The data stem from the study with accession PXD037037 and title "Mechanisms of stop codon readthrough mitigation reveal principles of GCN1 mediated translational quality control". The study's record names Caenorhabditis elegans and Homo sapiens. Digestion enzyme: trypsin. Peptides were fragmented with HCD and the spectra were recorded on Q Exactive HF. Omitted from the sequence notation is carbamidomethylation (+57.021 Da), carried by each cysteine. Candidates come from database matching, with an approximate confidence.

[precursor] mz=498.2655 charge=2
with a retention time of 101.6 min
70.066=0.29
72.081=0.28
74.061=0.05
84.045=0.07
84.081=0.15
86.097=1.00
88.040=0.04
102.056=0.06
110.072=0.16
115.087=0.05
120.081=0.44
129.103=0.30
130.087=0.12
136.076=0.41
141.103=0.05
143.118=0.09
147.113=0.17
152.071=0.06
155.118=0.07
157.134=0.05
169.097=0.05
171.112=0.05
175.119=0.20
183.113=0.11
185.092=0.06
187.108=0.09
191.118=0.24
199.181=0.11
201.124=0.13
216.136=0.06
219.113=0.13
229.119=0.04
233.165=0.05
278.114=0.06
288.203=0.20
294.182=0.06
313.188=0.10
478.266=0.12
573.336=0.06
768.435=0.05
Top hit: AFIADPSKF
Probability: 0.45
Other contenders: something else (0.55)
Measured neutral mass: 994.516 Da
Annotated peaks: 294.182 y2 | 478.266 y4 | 219.113 b2 | 191.118 a2 | 313.188 PSK internal | 70.066 imm P | 84.081 imm K-NH3 | 86.097 imm L/I | 88.040 imm D | 120.081 imm F